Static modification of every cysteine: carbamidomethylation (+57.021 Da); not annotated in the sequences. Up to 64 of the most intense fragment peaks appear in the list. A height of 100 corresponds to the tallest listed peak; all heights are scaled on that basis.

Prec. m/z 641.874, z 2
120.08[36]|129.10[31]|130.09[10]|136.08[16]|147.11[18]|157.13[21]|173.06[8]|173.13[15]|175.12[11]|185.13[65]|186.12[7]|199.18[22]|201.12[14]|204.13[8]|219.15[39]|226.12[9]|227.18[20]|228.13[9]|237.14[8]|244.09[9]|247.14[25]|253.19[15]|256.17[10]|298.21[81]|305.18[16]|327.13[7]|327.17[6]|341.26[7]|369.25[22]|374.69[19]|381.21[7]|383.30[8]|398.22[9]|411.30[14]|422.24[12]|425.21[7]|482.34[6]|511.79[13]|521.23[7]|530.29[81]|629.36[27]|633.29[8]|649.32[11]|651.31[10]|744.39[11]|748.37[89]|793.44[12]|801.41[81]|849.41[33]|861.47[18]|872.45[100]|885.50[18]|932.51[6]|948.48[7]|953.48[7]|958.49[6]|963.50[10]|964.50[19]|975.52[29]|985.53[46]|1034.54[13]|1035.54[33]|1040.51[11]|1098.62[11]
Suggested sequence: ALLLAGDVPQTGK [high, 99%]
Molecular formula: C57H99N15O18 | Theoretical neutral mass: 1281.7293 Da | Backbone bonds with an ion: 10 of 12 | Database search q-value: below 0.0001 | Residues the ladder does not order: A1-L2, P9-Q10
Ion assignments:
| m/z | ion |
|---|---|
| 872.45 | y9 |
| 298.21 | b3 |
| 801.41 | y8 |
| 530.29 | y5 |
| 185.13 | b2 |
| 985.53 | y10 |
| 129.10 | y1-18 |
| 629.36 | y6 |
| 199.18 | int. LL-28 |
| 157.13 | a2 |
| 227.18 | int. LL |
| 147.11 | y1 |
| 305.18 | y3 |
| 411.30 | b4 |
| 744.39 | y7 |
| 1098.62 | y11 |
| 130.09 | y1-17 |
| 226.12 | int. PQ |
| 244.09 | int. AGD |
| 204.13 | y2 |
| 173.06 | int. GD |
| 383.30 | a4 |
| 186.12 | y2-18 |
| 327.17 | int. PQT |
| 482.34 | b5 |
Probable second peptide in the scan: KVYEEVLNVTPNDGFAK (3+, m/z 641.67): y4 422.24, b5 649.32, y6 651.31, y7 748.37, y8 849.41, b7 861.47, y9 948.48, b8 975.52

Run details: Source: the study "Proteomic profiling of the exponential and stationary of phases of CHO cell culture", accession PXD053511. The sample analysed here came from Cricetulus griseus. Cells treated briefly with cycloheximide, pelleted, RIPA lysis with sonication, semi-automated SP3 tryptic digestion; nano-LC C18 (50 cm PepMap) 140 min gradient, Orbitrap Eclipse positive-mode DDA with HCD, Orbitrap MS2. Recorded for this sample: strain: CHO-K1GS (non-antibody producing); material: cell pellet; medium: CD FortiCHO with 4 mM L-glutamine; treatment: cycloheximide before harvest; dose: 100 µg/ml for 5 min; time: 96 h (exponential phase). Proteins were proteolysed with trypsin. These are HCD spectra acquired on Orbitrap Eclipse.